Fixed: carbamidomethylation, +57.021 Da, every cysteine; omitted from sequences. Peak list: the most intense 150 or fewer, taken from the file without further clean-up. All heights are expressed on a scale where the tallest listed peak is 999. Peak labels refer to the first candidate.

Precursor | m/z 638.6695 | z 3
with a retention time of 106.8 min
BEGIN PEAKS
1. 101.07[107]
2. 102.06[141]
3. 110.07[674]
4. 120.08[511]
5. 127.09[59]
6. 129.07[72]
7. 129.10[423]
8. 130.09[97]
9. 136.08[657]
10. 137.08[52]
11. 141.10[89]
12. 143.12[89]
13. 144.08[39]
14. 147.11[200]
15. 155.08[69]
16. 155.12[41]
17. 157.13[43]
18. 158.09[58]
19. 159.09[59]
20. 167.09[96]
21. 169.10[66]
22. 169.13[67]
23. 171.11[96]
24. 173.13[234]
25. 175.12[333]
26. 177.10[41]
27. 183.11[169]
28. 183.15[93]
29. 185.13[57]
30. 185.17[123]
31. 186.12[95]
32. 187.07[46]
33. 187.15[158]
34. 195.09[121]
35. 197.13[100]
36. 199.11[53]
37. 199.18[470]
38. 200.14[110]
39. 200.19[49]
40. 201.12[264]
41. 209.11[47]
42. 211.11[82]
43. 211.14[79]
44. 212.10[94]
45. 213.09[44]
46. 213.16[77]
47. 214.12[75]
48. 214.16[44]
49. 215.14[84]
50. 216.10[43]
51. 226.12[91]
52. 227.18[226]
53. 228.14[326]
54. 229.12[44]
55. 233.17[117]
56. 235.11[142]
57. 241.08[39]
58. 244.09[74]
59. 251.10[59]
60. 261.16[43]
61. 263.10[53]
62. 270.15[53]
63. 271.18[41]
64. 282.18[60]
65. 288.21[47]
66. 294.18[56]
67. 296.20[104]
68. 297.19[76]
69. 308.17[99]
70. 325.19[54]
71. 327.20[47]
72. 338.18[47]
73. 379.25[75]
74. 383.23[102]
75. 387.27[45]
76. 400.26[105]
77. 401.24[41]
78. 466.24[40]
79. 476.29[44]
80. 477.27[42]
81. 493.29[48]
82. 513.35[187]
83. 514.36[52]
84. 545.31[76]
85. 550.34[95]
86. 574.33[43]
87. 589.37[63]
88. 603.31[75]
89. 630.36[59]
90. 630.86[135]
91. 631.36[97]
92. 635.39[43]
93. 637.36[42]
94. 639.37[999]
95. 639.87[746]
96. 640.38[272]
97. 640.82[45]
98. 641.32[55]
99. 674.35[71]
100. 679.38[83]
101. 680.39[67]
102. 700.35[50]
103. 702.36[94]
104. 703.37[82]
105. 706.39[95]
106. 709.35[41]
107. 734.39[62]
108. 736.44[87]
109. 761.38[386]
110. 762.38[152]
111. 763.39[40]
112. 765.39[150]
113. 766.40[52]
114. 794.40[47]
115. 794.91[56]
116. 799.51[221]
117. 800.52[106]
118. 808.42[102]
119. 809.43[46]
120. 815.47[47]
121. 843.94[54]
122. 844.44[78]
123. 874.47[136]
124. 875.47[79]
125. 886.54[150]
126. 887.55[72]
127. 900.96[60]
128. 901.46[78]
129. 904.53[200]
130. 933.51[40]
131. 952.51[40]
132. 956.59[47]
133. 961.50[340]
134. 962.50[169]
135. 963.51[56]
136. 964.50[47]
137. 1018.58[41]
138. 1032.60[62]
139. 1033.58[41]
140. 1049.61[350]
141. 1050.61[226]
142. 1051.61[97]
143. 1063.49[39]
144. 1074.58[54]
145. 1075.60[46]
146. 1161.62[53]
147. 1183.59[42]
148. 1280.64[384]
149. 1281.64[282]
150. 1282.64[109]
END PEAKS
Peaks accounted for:
102.06	Imm-E
110.07	Imm-H
120.08	Imm-F
136.08	Imm-Y
137.08	Imm-Y+i
158.09	y1-NH3
175.12	y1
200.14	a2
211.11	b2-NH3
228.14	b2
271.18	y2-NH3
288.21	y2
308.17	int LGH
327.20	b3
387.27	y3
550.34	y4
640.82	y10^2
641.32	y10^2+i
679.38	y5
680.39	y5+i
700.35	y11-H2O^2
709.35	y11^2
794.40	y13^2
808.42	y6
809.43	y6+i
843.94	y14^2
844.44	y14^2+i
900.96	y15^2
901.46	y15^2+i
1183.59	y9
1280.64	y10
1281.64	y10+i
1282.64	y10+2i
Likeliest peptide: INVLGHPNNFEEYVLR
How sure: 99%
Also possible: n/a
PTMs: none; Calculated monoisotopic mass: 1912.9795 Da; Mass error: +3.7 ppm; Backbone bonds with an ion: 12 of 15; Protein: Triacylglycerol lipase (CAALFM_C104640WA, A0A1D8PDD7); Taxon: Candida albicans; Residues whose order the peaks leave open: L4-G5, N8-F10

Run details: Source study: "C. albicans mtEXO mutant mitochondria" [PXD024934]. Organism(s): Candida albicans. The sample: material: isolated mitochondria; extract: FASP trypsin digest. The proteins were cleaved with trypsin. MS instrument: LTQ Orbitrap Elite | fragmentation: HCD.